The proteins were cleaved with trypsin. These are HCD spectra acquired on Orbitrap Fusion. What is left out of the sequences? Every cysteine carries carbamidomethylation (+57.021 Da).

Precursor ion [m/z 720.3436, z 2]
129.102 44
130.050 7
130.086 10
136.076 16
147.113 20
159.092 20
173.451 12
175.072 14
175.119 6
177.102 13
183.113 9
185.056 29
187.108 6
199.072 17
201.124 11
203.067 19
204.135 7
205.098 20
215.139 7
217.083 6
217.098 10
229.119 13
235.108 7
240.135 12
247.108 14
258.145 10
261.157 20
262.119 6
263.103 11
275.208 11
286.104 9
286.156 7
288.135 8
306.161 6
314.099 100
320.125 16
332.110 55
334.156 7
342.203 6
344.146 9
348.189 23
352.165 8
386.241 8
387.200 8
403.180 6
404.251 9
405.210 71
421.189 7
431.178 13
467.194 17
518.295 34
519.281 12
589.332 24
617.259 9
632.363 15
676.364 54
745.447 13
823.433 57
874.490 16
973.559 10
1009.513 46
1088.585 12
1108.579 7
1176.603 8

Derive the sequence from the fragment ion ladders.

Taking the precursor at m/z 720.3436 with its charge of 2+, we get a neutral mass of 1438.673 Da.

y ladder as read from the C-terminus, with water plus a proton (19.018) as the base:
y1 147.113: +128.095 = K
y2 204.135: +57.022 = G
y3 261.157: +57.022 = G
y4 348.189: +87.032 = S
y5 405.210: +57.021 = G
y6 518.295: +113.085 = L/I
y7 589.332: +71.037 = A
y8 676.364: +87.032 = S
y9 823.433: +147.069 = F
y10 1009.513: +186.080 = W
y11 1108.579: +99.066 = V
Spacing between the final y ion and MH+: 331.10 = an unassigned stretch

From the N-terminus, the b series, with one proton (1.007) as its origin:
b2 203.067: +202.060 = possibly A + M, or D + S (order not shown)
b3 332.110: +129.043 = E
b4 431.178: +99.068 = V
b5 617.259: +186.081 = W

The steps fix <gap 202.060>EVWFSALGSGGK, where a mass stands for residues that they leave open. Leu and Ile weigh the same, so both are written L.

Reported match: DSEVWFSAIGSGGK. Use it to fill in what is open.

Gap 202.060 -> DS (202.059)
Whole peptide: calculated 1438.673 Da, measured 1438.673.

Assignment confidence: 0.99
Fragment matches: y1-H2O+ (129.102), y1-NH3+ (130.086), y1+ (147.113), W immonium (159.092), a2+ (175.072), b2-H2O+ (185.056), y2-NH3+ (187.108), int(SE-H2O) (199.072), int(EV-CO) (201.124), b2+ (203.067), y2+ (204.135), int(SE) (217.083), int(FS-H2O) (217.098), int(EV) (229.119), int(FS) (235.108), int(IGS-H2O) (240.135), int(IGS) (258.145), y3+ (261.157), int(VW) (286.156), int(WF-CO) (306.161), b3-H2O+ (314.099), b3+ (332.110), int(WF) (334.156), y4+ (348.189), y5-H2O+ (387.200), a4+ (403.180), y5+ (405.210), int(WFS) (421.189), b4+ (431.178), y6+ (518.295), y7+ (589.332), b5+ (617.259), y8+ (676.364), y9+ (823.433), y10+ (1009.513), y11+ (1108.579)
Apparently also in the isolation window: FGFDVEILDEKK (2+), giving b2+ (205.098), y2+ (275.208), b3+ (352.165), y3+ (404.251), b4+ (467.194), y4+ (519.281), y5+ (632.363), y6+ (745.447), y7+ (874.490), y8+ (973.559), y9+ (1088.585)